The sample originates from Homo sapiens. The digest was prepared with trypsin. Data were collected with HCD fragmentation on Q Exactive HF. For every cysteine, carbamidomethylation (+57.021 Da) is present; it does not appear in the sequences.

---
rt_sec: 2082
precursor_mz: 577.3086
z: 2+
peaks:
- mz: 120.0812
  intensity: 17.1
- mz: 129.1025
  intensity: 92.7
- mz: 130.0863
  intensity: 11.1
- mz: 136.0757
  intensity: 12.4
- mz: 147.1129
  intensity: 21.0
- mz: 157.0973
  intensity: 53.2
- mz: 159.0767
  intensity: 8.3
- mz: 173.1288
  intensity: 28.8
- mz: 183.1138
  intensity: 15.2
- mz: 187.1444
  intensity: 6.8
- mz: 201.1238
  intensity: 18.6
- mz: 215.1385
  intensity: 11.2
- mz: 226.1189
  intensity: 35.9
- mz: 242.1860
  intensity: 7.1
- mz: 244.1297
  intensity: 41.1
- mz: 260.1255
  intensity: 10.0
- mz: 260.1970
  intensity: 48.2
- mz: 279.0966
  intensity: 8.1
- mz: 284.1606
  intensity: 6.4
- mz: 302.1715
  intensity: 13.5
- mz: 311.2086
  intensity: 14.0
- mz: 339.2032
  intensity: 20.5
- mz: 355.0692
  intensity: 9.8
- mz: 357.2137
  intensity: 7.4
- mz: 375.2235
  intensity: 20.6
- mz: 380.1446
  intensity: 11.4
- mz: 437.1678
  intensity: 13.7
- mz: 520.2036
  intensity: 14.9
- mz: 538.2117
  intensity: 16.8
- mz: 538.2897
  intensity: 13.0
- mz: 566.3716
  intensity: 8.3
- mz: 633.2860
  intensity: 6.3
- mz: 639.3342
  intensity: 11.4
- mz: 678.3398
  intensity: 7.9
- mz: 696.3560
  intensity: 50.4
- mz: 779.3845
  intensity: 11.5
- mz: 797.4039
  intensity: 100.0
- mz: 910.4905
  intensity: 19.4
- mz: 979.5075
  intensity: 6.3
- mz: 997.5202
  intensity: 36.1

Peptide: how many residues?
It contains 9 residues.

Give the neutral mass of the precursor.
Mass (neutral) 1152.603 Da, computed as (m/z − 1.00728) × 2.

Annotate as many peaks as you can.
129.1025 is y1-H2O; 130.0863 is y1-NH3; 136.0757 is imm. Y; 147.1129 is y1; 226.1189 is b2-H2O; 244.1297 is b2; 339.2032 is b3-H2O; 357.2137 is b3; 678.3398 is y5-H2O; 696.3560 is y5; 797.4039 is y6; 910.4905 is y7

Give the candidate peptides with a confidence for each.
KDITKEEYK
Reliability: good, 95%
Other possibilities: n/a